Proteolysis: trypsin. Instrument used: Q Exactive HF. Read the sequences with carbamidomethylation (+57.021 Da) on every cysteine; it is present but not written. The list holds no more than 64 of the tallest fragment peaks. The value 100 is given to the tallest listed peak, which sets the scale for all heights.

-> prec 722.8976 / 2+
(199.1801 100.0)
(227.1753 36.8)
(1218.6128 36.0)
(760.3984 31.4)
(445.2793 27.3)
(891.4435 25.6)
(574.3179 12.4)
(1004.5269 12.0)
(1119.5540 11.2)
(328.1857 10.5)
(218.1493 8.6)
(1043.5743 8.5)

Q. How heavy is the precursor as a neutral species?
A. 1443.781 Da. Working: subtract the proton mass 1.00728 from the m/z, then multiply by 2.

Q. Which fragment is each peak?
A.
y2 +AK	218.1493
y5 +GGI	445.2793
y6 +E	574.3179
y7 +W	760.3984
y8 +M	891.4435
y9 +L	1004.5269
y10 +D	1119.5540
y11 +V	1218.6128
b2 +LI	227.1753
a2	199.1801
internal-IVD	328.1857

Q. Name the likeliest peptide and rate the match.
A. {"LIVDLMWEGGIAK": 0.99}

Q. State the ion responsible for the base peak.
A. m/z: 199.1801 | Ion: a2 | Description: the first 2 residues (LI), charge 1+, minus CO

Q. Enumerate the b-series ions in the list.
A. b2.

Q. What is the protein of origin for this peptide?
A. Ketol-acid reductoisomerase (NADP(+)) (ilvC, A0A147F7R1, Microbacterium testaceum), residues 234 to 246 (not unique: other genes encoding it, 1).

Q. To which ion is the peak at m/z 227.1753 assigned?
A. m/z 227.1753: b2, the first 2 residues (LI), charge 1+.